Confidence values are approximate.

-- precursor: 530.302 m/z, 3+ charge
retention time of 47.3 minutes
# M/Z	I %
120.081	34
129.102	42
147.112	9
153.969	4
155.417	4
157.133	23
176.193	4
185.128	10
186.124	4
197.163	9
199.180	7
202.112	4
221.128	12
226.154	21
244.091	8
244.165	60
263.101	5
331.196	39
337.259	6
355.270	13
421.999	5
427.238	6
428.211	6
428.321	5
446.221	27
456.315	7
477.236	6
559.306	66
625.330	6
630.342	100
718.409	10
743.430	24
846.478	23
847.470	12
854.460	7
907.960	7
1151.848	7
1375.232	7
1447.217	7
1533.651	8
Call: KILTFDQLALDSPK
Assignment confidence: 0.99
Theoretical neutral mass: 1587.8872 Da
Share of listed intensity explained: 81%
Backbone bonds with an ion: 10 of 13
Protein match: Large ribosomal subunit protein eL18 (RPL18, Q07020)
Position in protein: 119-132
Observed mass: 1587.884 Da
Order not fixed by the main ion series: K1-L3, F5-D6
Peaks accounted for: y1 = 147.112, y2 = 244.165, y3 = 331.196, y4 = 446.221, y5 = 559.306, y6 = 630.342, y7 = 743.430, b3 = 355.270, b4 = 456.315, b6 = 718.409, y1-H2O = 129.102, y2-H2O = 226.154, y4-H2O = 428.211, y8-NH3 = 854.460, y8-H2O^2 = 427.238, b3-H2O = 337.259, a4 = 428.321, int. LA-CO = 157.133, int. LA = 185.128, int. DQ = 244.091, int. FD = 263.101, int. LTFD = 477.236, F immonium = 120.081

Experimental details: This one is from Homo sapiens. Fragmentation by HCD.